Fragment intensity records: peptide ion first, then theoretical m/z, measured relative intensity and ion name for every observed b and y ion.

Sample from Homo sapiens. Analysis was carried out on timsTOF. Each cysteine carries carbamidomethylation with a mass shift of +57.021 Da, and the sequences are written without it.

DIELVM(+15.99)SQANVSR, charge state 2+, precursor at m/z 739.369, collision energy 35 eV
229.1183;0.447 b2,
262.1510;0.541 y2,
358.1609;0.700 b3,
361.2194;0.229 y3,
471.2449;0.953 b4,
475.2623;1.000 y4,
546.2994;0.629 y5,
570.3134;0.177 b5,
674.3580;0.835 y6,
717.3488;0.218 b6,
761.3900;0.394 y7,
908.4254;0.700 y8,
932.4393;0.406 b8,
1003.4765;0.300 b9,
1007.4938;0.388 y9,
1117.5194;0.165 b10,
1120.5779;0.365 y10,
1216.5878;0.382 b11,
1249.6205;0.571 y11

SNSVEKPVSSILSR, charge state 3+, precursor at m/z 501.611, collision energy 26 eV
262.1510;0.469 y2,
371.6901;0.302 b7^2,
375.2350;0.246 y3,
388.1827;0.236 b4,
464.7404;0.239 b9^2,
488.3191;0.426 y4,
493.8033;0.187 y9^2,
517.2253;0.226 b5,
558.3246;0.515 y10^2,
575.3511;0.321 y5,
607.8588;0.551 y11^2,
651.3748;1.000 y12^2,
662.3832;0.233 y6,
708.3963;0.239 y13^2,
761.4516;0.272 y7,
841.4414;0.226 b8,
858.5043;0.371 y8,
928.4734;0.154 b9,
1115.6418;0.138 y10

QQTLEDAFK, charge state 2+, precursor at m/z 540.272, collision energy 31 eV
257.1244;0.394 b2,
294.1812;0.432 y2,
358.1721;0.268 b3,
365.2183;0.552 y3,
480.2453;0.727 y4,
609.2878;0.765 y5,
722.3719;1.000 y6,
823.4196;0.361 y7,
951.4782;0.333 y8

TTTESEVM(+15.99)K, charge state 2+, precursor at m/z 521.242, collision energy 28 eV
294.1482;0.685 y2,
393.2166;0.913 y3,
522.2592;0.571 y4,
609.2913;0.734 y5,
738.3339;0.429 y6,
839.3815;1.000 y7,
940.4292;0.304 y8

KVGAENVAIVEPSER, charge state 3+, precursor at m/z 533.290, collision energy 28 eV
244.6268;0.469 y4^2,
304.1616;0.212 y2,
356.2292;0.125 b4,
385.2138;0.439 b8^2,
391.1936;0.254 y3,
485.2718;0.266 b5,
488.2463;0.857 y4,
599.3148;0.311 b6,
617.2889;0.657 y5,
685.8492;0.463 y13^2,
698.3832;0.128 b7,
716.3574;0.630 y6,
769.4203;0.982 b8,
829.4414;1.000 y7,
882.5043;0.176 b9,
900.4785;0.182 y8,
981.5728;0.254 b10,
1110.6154;0.107 b11,
1113.5898;0.161 y10

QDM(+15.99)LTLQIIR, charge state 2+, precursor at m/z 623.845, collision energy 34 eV
288.2030;0.508 y2,
401.2871;0.815 y3,
529.3456;0.415 y4,
718.3440;0.992 b6,
856.5615;1.000 y7,
1003.5969;0.261 y8

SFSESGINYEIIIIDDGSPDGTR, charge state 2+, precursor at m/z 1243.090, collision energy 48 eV
545.2678;0.866 y5,
632.2998;1.000 y6,
689.3213;0.423 y7,
919.3752;0.608 y9,
1032.4592;0.814 y10,
1145.5433;0.433 y11,
1227.5529;0.464 b11,
1340.6368;0.794 b12

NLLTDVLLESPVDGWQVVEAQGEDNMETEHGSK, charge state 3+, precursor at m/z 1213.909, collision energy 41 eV
341.2183;0.694 b3,
442.2660;0.240 b4,
656.3614;0.446 b6,
769.4454;0.760 b7,
1011.5721;0.628 b9,
1098.6041;0.397 b10,
1147.4684;1.000 y10,
1223.0348;0.537 y22^2,
1271.5612;0.273 y23^2,
1315.0771;0.422 y24^2,
1379.5985;0.628 y25^2